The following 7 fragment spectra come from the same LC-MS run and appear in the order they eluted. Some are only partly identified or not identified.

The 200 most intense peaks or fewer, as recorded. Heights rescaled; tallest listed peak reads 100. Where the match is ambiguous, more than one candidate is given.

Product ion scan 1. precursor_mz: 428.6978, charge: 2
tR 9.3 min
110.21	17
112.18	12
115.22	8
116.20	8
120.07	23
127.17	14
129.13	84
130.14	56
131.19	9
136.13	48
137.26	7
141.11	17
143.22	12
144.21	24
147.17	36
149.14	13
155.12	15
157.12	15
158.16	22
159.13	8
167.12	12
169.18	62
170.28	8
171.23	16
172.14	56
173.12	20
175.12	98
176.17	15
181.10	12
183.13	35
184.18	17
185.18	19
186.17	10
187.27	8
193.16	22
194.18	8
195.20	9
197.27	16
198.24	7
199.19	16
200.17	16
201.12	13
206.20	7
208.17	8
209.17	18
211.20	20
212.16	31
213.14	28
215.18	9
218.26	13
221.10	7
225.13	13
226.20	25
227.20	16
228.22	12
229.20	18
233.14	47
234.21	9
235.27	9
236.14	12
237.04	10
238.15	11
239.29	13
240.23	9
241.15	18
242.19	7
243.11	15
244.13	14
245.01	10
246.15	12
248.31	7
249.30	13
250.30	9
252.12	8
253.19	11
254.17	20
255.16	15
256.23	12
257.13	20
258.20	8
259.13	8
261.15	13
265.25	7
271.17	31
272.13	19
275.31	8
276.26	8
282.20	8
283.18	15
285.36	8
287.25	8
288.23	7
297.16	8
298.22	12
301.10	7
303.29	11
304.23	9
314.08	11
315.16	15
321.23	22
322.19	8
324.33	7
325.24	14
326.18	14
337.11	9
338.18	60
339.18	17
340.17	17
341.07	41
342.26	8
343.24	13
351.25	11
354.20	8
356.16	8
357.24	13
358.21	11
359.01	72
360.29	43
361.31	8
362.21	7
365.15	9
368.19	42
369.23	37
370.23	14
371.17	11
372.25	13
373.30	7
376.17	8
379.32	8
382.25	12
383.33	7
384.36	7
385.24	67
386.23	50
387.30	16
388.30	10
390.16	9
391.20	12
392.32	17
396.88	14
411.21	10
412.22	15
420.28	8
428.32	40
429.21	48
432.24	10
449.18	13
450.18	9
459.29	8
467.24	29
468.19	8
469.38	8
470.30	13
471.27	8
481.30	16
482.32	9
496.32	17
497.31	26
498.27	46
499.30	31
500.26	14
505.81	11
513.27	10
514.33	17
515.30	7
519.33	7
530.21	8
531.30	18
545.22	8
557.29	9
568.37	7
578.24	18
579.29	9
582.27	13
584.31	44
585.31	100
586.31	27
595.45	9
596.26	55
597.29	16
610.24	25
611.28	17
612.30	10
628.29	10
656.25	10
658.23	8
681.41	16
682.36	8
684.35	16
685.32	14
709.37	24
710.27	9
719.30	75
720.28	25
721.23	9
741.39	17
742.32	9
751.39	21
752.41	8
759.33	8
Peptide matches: not identified

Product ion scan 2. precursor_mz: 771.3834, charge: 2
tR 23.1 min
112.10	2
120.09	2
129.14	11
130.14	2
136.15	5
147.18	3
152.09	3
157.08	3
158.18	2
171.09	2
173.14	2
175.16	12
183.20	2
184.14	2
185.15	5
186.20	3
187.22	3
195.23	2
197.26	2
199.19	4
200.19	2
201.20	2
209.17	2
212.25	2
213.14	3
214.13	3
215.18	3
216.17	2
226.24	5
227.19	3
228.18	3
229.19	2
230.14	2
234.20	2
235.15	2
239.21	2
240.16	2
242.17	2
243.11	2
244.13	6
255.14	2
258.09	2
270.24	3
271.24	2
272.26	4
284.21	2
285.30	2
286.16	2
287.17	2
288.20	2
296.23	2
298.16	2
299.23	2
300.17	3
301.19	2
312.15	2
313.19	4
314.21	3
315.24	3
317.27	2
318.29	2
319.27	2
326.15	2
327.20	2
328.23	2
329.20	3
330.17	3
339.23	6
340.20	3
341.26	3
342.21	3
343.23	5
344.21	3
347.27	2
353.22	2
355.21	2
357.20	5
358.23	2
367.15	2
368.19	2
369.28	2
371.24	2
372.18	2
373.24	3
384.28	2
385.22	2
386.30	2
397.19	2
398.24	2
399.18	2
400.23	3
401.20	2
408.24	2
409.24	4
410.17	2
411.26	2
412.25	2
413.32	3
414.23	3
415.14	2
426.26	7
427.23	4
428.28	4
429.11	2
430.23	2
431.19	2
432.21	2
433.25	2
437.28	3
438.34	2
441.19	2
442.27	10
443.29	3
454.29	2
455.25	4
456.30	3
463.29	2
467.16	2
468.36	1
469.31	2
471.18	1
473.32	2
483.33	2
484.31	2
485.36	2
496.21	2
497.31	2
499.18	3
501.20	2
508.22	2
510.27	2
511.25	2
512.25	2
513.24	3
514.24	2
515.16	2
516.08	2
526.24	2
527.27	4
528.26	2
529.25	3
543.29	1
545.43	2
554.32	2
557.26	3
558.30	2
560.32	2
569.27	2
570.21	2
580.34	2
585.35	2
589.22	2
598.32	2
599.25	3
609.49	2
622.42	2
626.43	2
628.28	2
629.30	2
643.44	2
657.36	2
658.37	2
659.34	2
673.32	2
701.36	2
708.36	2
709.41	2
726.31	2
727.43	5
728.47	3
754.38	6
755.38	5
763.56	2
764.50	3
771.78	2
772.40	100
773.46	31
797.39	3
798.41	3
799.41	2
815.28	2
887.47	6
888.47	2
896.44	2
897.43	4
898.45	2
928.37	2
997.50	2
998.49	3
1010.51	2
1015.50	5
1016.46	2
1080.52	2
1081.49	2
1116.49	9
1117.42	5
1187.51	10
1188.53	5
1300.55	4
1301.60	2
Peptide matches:
1. SDNDTIVAQATPPGR 98%
Error: +2.7 ppm
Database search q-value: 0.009
Assignments: [(329.20, "y3"), (426.26, "y4"), (527.27, "y5"), (598.32, "y6"), (726.31, "y7"), (797.39, "y8"), (896.44, "y9"), (317.27, "b3"), (432.21, "b4"), (1015.50, "b10"), (1116.49, "b11"), (157.08, "y1-H2O"), (215.18, "y2-NH3"), (409.24, "y4-NH3"), (708.36, "y7-H2O"), (185.15, "b2-H2O"), (300.17, "b3-NH3"), (414.23, "b4-H2O"), (516.08, "b5-NH3"), (628.28, "b6-H2O"), (727.43, "b7-H2O"), (798.41, "b8-H2O"), (997.50, "b10-H2O"), (998.49, "b10-NH3"), (175.16, "y1 or a2"), (1016.46, "b10+i"), (1117.42, "b11+i")]

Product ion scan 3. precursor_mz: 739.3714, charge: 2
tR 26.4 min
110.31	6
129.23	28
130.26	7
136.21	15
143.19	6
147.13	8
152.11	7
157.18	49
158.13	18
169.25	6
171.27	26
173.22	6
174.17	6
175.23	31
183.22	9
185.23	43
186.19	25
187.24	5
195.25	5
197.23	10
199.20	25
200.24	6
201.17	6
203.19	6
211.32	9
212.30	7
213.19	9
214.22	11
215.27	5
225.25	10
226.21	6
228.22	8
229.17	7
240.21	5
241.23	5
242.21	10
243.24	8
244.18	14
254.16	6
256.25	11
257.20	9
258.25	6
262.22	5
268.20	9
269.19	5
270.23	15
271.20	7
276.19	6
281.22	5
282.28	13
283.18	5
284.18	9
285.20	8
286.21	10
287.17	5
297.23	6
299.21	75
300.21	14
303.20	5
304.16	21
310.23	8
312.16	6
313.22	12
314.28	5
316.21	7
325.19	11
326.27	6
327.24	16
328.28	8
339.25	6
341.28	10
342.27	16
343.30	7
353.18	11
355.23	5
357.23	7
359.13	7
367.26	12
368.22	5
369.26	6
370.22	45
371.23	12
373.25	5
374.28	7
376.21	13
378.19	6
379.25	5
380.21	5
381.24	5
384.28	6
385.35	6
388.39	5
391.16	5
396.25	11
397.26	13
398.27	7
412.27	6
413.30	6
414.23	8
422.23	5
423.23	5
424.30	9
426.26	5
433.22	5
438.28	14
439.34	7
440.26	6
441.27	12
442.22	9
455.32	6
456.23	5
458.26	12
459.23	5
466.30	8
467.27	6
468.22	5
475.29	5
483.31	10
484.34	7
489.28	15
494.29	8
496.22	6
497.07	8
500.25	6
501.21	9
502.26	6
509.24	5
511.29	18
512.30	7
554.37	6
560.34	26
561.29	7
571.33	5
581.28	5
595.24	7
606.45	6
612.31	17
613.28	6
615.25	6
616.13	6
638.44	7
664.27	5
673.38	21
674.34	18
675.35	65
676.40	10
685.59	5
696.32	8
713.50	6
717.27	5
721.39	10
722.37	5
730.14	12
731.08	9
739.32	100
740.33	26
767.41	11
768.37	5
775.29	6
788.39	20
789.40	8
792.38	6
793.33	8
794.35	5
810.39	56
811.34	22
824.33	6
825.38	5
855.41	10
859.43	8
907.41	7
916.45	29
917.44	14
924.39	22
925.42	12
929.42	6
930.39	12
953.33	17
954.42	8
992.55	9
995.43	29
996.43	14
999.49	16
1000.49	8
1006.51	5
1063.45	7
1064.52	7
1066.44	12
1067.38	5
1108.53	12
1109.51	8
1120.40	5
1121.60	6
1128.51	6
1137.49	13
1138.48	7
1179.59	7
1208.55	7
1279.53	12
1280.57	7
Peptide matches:
1. LATEM(ox)GADLAINSR 99%
Error: +2.7 ppm
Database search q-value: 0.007
Assignments: [(175.23, "y1"), (262.22, "y2"), (376.21, "y3"), (489.28, "y4"), (560.34, "y5"), (673.38, "y6"), (788.39, "y7"), (859.43, "y8"), (916.45, "y9"), (1063.45, "y10"), (185.23, "b2"), (286.21, "b3"), (244.18, "y2-H2O"), (359.13, "y3-NH3"), (268.20, "b3-H2O"), (397.26, "b4-H2O"), (157.18, "a2"), (561.29, "y5+i"), (789.40, "y7+i"), (917.44, "y9+i")]

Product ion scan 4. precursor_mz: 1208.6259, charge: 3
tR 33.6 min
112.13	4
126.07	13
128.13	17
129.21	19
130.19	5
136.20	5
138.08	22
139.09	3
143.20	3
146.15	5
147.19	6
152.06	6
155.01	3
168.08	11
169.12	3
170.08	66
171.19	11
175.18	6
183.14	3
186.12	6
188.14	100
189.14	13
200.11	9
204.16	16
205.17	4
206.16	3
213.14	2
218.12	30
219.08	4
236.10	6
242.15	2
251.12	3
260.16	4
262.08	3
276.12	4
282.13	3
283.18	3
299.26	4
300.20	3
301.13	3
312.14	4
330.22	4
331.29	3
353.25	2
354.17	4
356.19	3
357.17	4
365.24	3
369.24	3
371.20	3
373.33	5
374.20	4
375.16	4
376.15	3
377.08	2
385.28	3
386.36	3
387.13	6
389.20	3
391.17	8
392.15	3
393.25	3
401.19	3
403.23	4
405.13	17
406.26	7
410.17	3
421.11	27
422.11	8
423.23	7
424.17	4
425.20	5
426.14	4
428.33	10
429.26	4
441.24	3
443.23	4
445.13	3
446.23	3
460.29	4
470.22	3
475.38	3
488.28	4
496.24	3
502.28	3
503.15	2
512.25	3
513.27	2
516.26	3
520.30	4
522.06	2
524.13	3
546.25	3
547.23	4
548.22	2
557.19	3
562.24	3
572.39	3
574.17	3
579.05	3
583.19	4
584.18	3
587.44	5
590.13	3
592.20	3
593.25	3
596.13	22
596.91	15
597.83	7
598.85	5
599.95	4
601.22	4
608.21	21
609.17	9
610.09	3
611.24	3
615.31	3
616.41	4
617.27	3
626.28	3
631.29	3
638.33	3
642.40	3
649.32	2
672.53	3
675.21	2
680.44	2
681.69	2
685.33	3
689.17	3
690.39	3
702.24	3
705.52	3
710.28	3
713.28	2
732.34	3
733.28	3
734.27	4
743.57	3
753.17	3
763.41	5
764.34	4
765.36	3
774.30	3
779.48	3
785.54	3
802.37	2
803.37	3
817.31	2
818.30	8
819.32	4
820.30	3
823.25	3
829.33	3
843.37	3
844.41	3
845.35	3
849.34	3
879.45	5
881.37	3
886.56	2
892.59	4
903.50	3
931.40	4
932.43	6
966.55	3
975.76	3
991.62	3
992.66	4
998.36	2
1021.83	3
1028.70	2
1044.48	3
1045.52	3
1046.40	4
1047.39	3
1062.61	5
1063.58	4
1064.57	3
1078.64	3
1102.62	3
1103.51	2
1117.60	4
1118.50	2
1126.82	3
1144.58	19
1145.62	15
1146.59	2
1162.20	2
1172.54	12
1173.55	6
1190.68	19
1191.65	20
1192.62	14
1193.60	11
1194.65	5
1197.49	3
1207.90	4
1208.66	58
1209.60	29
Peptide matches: no reliable match

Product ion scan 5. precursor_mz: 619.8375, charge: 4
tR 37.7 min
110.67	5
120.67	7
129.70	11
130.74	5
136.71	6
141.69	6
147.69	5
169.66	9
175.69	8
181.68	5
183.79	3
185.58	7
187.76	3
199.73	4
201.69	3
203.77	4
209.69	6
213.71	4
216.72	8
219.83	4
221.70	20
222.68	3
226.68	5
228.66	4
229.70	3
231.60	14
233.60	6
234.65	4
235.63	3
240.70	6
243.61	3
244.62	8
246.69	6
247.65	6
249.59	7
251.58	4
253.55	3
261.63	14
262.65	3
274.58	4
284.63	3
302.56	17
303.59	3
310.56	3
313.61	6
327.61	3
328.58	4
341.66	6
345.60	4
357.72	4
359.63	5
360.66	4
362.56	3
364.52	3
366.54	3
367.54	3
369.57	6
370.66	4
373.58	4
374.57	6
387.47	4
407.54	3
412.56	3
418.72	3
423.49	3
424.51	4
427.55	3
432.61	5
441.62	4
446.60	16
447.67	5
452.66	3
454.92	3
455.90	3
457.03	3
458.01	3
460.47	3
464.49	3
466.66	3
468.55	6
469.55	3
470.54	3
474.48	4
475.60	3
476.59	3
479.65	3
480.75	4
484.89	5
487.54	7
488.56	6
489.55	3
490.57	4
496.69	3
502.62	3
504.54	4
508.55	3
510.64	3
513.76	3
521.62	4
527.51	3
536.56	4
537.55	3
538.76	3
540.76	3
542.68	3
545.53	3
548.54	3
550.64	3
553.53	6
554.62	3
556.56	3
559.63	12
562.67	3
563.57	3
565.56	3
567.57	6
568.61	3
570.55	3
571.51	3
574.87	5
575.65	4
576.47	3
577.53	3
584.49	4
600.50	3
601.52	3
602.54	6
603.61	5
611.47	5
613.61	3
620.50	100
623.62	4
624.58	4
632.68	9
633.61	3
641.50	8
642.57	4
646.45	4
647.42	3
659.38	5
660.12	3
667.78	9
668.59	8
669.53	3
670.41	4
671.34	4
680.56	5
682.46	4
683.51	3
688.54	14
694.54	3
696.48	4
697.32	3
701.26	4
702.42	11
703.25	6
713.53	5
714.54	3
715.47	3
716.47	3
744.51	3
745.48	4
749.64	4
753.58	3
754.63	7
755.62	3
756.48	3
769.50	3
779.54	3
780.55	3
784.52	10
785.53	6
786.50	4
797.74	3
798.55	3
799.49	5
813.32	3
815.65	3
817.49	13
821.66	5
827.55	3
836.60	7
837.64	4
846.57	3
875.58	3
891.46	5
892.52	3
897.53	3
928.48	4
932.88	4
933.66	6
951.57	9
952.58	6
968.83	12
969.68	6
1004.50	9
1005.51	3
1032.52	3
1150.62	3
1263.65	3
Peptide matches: no peptide assigned

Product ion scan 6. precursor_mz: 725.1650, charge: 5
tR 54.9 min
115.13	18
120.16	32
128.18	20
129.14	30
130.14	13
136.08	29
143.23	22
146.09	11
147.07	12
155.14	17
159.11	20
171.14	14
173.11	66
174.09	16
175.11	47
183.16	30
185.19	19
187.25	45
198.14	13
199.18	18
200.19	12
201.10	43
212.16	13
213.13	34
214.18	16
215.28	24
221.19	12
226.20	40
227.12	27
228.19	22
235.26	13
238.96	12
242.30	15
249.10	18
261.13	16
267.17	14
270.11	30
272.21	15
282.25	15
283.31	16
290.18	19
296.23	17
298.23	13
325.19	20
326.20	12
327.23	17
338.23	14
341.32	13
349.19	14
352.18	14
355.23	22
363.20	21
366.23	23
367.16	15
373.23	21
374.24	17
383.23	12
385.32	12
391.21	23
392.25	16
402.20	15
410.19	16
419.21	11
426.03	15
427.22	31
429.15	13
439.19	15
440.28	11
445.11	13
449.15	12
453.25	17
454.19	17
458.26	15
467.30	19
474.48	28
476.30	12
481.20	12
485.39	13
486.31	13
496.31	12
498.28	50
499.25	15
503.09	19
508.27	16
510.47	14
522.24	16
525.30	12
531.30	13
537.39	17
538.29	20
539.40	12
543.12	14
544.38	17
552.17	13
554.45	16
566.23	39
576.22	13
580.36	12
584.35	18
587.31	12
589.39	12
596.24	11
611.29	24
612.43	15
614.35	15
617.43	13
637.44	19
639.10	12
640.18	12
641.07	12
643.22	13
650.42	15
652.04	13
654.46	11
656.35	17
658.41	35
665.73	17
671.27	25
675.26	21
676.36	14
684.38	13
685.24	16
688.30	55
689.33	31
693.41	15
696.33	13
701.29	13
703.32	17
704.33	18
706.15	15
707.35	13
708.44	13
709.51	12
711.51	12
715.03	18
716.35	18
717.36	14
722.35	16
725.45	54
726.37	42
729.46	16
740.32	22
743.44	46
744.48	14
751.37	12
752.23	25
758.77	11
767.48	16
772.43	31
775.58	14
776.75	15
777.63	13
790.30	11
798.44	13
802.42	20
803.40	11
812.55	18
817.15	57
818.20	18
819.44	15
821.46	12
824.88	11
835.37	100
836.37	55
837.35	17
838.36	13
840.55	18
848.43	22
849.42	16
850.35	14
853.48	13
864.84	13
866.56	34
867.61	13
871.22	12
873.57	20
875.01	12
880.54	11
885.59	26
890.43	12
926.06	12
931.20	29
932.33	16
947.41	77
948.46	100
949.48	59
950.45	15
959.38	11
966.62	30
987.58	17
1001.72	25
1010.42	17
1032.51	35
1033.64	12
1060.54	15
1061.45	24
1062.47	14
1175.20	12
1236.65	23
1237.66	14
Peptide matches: none found

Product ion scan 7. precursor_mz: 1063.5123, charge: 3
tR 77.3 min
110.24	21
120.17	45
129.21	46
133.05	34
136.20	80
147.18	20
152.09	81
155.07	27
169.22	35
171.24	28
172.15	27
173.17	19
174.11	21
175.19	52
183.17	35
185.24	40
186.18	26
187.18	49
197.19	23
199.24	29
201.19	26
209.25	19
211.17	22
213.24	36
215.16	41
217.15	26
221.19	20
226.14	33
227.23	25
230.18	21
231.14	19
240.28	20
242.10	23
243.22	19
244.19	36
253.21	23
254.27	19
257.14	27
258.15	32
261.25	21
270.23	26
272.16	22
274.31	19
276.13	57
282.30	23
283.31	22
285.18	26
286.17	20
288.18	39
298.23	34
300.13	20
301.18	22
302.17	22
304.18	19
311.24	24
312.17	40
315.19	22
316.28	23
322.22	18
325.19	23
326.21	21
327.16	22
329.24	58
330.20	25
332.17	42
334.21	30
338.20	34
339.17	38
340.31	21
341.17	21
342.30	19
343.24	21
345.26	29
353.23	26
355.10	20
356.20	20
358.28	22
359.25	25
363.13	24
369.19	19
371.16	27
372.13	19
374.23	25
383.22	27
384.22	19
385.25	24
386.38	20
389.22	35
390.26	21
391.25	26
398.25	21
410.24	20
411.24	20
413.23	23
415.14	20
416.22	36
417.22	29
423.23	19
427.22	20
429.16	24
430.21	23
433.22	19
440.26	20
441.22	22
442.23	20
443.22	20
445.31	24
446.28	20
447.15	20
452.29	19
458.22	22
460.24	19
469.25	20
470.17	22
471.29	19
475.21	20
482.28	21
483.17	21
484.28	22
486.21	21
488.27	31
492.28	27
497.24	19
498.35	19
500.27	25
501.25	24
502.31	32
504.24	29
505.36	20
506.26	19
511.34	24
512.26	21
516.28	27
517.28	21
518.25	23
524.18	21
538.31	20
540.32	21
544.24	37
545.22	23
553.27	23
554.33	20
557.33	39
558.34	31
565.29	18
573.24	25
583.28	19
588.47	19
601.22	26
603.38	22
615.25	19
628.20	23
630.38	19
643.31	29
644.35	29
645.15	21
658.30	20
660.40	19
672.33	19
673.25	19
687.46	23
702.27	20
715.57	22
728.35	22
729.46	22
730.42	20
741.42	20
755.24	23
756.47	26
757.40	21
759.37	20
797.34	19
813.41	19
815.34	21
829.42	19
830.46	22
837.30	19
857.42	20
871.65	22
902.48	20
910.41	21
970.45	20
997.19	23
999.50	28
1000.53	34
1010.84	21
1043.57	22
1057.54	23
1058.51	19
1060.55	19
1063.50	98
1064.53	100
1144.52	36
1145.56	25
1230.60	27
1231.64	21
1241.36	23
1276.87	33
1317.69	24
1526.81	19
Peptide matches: unidentified

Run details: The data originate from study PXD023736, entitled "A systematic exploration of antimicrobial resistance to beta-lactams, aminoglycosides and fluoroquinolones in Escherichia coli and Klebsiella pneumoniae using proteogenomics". Species: Escherichia coli. Cleaved with trypsin. Setup: Orbitrap Fusion Lumos, HCD. Expect fragment mass errors of up to 0.5 m/z.